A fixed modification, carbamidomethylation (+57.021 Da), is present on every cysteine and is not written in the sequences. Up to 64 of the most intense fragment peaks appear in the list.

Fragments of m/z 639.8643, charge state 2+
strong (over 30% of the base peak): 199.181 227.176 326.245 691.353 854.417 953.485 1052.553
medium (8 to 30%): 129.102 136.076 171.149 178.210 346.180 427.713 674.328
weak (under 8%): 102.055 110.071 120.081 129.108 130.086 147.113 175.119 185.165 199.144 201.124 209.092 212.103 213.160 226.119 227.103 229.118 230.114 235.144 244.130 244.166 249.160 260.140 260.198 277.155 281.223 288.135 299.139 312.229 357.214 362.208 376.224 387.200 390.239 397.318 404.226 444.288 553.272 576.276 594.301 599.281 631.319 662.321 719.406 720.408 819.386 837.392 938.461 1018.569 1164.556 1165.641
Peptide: unknown
Observed mass: 1277.714 Da

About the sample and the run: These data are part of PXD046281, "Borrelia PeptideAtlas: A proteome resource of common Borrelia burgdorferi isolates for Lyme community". Biological source: Borreliella burgdorferi.